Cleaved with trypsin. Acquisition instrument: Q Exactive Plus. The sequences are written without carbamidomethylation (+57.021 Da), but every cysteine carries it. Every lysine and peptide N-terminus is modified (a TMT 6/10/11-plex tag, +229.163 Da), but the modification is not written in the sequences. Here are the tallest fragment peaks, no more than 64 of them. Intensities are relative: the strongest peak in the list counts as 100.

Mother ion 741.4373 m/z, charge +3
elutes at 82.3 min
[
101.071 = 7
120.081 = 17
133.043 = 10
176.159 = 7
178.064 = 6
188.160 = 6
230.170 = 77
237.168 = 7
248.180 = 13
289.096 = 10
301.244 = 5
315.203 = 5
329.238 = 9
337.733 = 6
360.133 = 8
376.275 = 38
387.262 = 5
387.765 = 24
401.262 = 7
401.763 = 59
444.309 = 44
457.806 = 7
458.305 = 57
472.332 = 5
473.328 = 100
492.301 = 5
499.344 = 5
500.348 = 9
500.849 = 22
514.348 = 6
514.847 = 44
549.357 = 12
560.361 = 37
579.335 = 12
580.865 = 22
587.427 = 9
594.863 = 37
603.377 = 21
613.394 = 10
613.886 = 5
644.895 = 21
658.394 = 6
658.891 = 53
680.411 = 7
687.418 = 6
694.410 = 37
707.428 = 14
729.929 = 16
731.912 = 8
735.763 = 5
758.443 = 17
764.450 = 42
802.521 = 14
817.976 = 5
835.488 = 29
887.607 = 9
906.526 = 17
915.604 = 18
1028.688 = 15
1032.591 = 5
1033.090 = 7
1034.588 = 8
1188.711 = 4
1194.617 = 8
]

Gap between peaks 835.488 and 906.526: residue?
The gap is 71.038, which matches alanine (A), residue mass 71.037.

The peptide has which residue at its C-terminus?
Lysine, K.

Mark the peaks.
101.071: Imm-Q, 120.081: Imm-F, 133.043: Imm-C(cam), 230.170: whole tag, 237.168: y2 2+, 289.096: internal CQ, 337.733: b2 2+, 360.133: internal CQA, 376.275: y1, 401.763: b3 2+, 458.305: b4 2+, 473.328: y2, 514.847: b5 2+, 560.361: y3, 587.427: b1, 594.863: b6 2+, 658.891: b7 2+, 694.410: b8 2+, 707.428: y4, 729.929: b9 2+, 735.763: parent-NH3 3+, 758.443: b10 2+, 764.450: y5, 802.521: b3, 835.488: y6, 887.607: a4, 906.526: y7, 915.604: b4, 1028.688: b5, 1034.588: y8, 1188.711: b6, 1194.617: y9

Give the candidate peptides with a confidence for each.
KSQLICQAAGFSPK
Certainty: 0.99

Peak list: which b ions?
b1, b2, b3, b4, b5, b6, b7, b8, b9 and b10.